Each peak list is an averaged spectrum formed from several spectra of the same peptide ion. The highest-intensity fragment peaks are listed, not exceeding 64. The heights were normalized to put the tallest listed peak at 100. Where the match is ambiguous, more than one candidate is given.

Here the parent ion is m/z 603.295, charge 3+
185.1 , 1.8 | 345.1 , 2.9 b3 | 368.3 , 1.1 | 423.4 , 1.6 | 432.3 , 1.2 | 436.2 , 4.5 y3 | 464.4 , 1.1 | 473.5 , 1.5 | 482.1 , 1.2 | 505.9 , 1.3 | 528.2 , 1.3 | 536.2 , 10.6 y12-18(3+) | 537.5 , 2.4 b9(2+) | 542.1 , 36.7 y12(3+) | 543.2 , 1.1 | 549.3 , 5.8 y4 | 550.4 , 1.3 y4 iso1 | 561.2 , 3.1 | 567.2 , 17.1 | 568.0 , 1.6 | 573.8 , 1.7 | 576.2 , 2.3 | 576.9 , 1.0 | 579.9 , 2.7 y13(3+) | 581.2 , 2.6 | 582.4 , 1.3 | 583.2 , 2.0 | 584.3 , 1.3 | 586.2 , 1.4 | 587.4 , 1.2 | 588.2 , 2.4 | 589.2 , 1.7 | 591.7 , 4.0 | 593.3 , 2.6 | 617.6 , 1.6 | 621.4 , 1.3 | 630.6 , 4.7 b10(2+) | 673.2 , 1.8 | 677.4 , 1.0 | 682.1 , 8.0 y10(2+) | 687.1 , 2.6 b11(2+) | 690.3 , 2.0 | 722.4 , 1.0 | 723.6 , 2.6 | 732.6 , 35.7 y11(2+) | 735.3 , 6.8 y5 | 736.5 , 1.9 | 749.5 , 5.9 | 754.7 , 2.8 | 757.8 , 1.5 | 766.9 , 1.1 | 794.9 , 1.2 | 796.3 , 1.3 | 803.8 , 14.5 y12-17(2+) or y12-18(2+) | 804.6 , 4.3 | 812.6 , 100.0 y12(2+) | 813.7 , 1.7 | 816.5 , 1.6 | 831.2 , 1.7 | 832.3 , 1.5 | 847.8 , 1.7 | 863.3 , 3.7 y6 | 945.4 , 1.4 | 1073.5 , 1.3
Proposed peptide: ALC[Carbamidomethyl]TEKLEQWLC[Carbamidomethyl]EK, probability 99%
Calculated mass: 1806.8644 Da
From protein: Alpha-lactalbumin (LALBA, P00709)
Organism: Homo sapiens

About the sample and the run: The sample analysed here came from Homo sapiens. The peptide ions were fragmented by CID. MS2 resolution: low (0.5 m/z tolerance).